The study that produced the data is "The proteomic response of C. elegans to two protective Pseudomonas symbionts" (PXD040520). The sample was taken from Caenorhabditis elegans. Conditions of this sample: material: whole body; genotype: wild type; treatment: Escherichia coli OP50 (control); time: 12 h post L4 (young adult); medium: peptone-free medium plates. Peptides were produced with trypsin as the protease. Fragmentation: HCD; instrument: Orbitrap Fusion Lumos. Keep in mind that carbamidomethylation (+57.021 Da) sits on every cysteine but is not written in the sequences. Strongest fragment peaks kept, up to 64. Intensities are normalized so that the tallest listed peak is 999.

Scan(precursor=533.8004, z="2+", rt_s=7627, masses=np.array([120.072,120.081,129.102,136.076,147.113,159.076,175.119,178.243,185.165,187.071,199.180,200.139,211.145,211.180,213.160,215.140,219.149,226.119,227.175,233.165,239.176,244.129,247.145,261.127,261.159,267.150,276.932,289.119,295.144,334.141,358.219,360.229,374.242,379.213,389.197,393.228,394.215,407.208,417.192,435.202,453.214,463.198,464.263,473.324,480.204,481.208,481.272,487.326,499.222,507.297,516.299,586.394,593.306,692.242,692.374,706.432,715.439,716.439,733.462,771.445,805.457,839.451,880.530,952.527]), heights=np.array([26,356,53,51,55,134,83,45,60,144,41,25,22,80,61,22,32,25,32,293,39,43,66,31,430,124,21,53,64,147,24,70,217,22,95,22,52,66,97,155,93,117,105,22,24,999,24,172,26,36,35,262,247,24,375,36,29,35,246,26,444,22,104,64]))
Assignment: DAFFVIINK, probability 99%
Mods: none
Mass error: +0.3 ppm
Share of listed intensity explained: 60%
Organism: Caenorhabditis elegans
Annotation:
ion	m/z
y1	147.113
y2	261.159
y3	374.242
y4	487.326
y5	586.394
y6	733.462
y7	880.530
b2	187.071
b3	334.141
b4	481.208
y1-H2O	129.102
y2-NH3	244.129
y6-NH3	716.439
b4-H2O	463.198
a2	159.076
a4	453.214
int(VI-CO)	185.165
int(II-CO)	199.180
int(VI)	213.160
int(FV-CO)	219.149
int(II)	227.175
int(FV)	247.145
int(FF-CO)	267.150
int(FF)	295.144
int(FVI)	360.229
int(FFV)	394.215
int(FFVI)	507.297
immonium F	120.081
Apparently also in the isolation window: LFIVEAFAR (2+), giving y1 175.119, y3 393.228, y4 464.263, y5 593.306, y6 692.374, y7 805.457, y8 952.527